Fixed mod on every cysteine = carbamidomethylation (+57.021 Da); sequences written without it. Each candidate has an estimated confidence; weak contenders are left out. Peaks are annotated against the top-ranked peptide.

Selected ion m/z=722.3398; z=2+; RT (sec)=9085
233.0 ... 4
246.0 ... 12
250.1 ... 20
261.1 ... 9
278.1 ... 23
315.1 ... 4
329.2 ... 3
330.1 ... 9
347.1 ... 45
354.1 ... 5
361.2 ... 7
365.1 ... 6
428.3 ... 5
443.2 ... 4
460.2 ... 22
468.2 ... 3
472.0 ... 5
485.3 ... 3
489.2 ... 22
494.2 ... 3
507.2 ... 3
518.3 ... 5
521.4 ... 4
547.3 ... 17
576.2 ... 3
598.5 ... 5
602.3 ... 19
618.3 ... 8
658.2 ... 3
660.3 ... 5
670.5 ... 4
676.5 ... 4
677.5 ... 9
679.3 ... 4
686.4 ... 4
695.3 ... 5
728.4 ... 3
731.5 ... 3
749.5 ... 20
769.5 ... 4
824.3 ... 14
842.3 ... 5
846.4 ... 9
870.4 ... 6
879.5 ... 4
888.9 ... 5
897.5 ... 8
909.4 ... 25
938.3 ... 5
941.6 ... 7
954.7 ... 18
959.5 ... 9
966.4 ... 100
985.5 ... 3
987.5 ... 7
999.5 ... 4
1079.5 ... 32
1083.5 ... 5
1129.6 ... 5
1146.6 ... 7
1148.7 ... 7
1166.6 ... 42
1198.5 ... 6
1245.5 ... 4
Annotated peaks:
- y2, 246.0
- y3, 361.2
- y4, 489.2
- y5, 602.3
- y6, 749.5
- y7, 909.4
- y8, 966.4
- y9, 1079.5
- y10, 1166.6
- b2, 278.1
- b3, 365.1
- b6, 695.3
- b7, 842.3
- b9, 1083.5
- b10, 1198.5
- b2-17, 261.1
- b3-18, 347.1
- b4-18, 460.2
- b5-17, 518.3
- b7-18, 824.3
- b8-17, 938.3
- a2, 250.1
- a5, 507.2
Candidate peptides:
* NYSIGCFLQDAR, confident
Modifications: only the fixed ones
Elemental formula: C62H94N18O20S
Precursor error: +2.6 ppm
Share of listed intensity explained: 67%
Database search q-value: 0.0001
Observed mass: 1442.665 Da
Order not shown by the fragments: N1-Y2, A11-R12

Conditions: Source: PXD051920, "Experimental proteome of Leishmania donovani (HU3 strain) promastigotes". The biological material was derived from Leishmania donovani. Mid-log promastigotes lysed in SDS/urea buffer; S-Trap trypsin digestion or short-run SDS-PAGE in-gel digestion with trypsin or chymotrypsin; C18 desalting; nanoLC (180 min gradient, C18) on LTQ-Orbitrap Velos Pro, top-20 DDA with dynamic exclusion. Experimental condition: strain: HU3; material: promastigote cells; time: mid-logarithmic growth phase; medium: RPMI with 10% fetal bovine serum and hemin. The protease used was trypsin. Recorded on LTQ Orbitrap Velos. MS2 resolution: low (0.5 m/z tolerance).